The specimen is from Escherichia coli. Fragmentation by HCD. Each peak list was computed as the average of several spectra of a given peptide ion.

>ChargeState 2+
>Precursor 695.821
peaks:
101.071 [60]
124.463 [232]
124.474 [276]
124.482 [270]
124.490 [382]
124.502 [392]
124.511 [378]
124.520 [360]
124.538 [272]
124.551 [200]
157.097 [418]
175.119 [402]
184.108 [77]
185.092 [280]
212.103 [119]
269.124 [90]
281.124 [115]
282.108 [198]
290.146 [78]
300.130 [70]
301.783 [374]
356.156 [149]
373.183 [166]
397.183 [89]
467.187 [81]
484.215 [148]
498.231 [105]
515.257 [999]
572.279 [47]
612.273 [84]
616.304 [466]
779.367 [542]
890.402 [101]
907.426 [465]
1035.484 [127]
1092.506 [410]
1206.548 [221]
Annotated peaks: 101.071 (immonium Q), 157.097 (a2), 175.119 (y1), 184.108 (internal PN-CO), 185.092 (b2), 212.103 (internal PN), 269.124 (internal PNG), 281.124 (b3-H2O), 282.108 (b3-NH3), 290.146 (y2), 300.130 (internal NGQ), 356.156 (b4), 397.183 (internal PNGQ), 467.187 (b5-NH3), 484.215 (b5), 498.231 (y4-NH3), 515.257 (y4), 612.273 (b6), 616.304 (y5), 779.367 (y6), 890.402 (y7-NH3), 907.426 (y7), 1035.484 (y8), 1092.506 (y9), 1206.548 (y10)
Rank 1: SPNGQQYTPQDR
Match confidence: 99%
Modifications: none | Elemental formula: C57H87N19O22 | Residues the ladder does not order: S1-P2, P9-Q10